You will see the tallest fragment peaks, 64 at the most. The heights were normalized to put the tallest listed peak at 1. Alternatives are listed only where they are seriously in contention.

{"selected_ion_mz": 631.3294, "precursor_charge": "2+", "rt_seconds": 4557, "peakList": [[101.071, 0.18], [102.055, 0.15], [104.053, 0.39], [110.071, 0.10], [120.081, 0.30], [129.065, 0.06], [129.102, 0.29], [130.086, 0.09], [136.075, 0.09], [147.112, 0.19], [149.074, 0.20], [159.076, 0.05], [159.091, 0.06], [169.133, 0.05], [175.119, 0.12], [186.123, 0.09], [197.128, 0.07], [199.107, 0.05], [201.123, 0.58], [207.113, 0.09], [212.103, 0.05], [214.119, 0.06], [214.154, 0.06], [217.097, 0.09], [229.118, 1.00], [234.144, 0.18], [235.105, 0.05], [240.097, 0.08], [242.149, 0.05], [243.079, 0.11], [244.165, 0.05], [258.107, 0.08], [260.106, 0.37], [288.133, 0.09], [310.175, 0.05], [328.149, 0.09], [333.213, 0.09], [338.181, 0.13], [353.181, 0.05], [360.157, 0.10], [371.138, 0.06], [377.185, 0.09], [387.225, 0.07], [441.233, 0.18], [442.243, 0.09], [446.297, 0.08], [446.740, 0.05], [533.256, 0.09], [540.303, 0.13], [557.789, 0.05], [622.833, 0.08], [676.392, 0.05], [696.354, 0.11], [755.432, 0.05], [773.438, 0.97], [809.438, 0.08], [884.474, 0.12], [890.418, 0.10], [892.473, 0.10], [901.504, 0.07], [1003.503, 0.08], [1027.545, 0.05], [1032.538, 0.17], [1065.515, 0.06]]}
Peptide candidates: {"FSAFLEKEYK": "very likely, 90%"}
Mods: none; Elemental formula: C61H88N12O17; Calculated monoisotopic mass: 1260.6390 Da; Error: +4.1 ppm; Explained intensity: 19%; Bond coverage: 6 of 9; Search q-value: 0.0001; Measured neutral mass: 1260.644 Da; Order taken from the database: A3-F4, E6-E8
Peaks accounted for: 102.055 E immonium, 120.081 F immonium, 129.102 y1-H2O, 130.086 y1-NH3, 136.075 Y immonium, 147.112 y1, 207.113 a2, 217.097 b2-H2O, 235.105 b2, 288.133 b3-H2O, 310.175 y2, 557.789 y9++, 696.354 y5, 809.438 y6, 1027.545 y8
Likely also present: VEMQPTELVSK (2+, m/z 630.83): 229.118 b2, 234.144 y2, 333.213 y3, 360.157 b3, 446.297 y4, 773.438 y7, 1032.538 y9

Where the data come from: The study's record names Homo sapiens and Mus musculus. Enzymatic digestion was performed using trypsin. Instrument | Q Exactive.